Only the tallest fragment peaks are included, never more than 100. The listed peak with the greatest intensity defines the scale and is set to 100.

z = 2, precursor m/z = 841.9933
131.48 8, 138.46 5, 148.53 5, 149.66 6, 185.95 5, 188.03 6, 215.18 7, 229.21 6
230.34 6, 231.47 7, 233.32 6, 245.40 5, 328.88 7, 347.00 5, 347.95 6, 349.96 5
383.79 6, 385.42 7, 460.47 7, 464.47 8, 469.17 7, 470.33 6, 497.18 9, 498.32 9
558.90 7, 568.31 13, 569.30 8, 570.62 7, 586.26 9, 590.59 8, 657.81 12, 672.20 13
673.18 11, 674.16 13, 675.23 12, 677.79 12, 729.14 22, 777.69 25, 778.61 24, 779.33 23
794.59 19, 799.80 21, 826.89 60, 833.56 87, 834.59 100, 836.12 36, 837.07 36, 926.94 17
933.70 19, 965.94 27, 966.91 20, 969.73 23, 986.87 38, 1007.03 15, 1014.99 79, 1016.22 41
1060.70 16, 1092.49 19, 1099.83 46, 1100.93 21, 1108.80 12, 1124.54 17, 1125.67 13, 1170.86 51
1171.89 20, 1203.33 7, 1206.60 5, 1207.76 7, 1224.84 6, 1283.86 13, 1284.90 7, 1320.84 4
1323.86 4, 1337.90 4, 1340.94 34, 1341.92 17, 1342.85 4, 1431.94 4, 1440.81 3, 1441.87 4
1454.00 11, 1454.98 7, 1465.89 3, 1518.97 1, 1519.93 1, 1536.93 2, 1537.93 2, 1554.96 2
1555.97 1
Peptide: QTIGLALQGKDVLGAAK (0.99)
Modified residues: none
Error: -0.4 ppm
Share of listed intensity explained: 25%
Bond coverage: 9 of 16
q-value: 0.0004
Protein match: Probable ATP-dependent RNA helicase DDX10 (DDX10, Q13206)
Position in protein: 98-114
Organism: Homo sapiens
Order not shown by the fragments: Q1-T2, Q8-V12, G14-A15, A16-K17
Peak assignments:
y10	986.87
y11	1099.83
y12	1170.86
y12++	586.26
y13	1283.86
y14	1340.94
y15	1454.00
b12	1224.84
b13	1337.90
b15	1465.89
y10-NH3	969.73
y14-NH3	1323.86
b11-NH3	1108.80
b12-NH3	1207.76
b13-NH3	1320.84
b16-H2O	1518.97
b16-NH3	1519.93
y11 isotope	1100.93
y12 isotope	1171.89
y13 isotope	1284.90
y14 isotope	1341.92
y15 isotope	1454.98

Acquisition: The material is from Homo sapiens. Recorded for this sample: strain: HEK293T; material: cells; extract: GFP-Trap immunoprecipitate, on-bead tryptic digest. Digestion protease: trypsin. Instrument used: Orbitrap Fusion. Fragmentation used: HCD. Expect fragment mass errors of up to 0.5 m/z.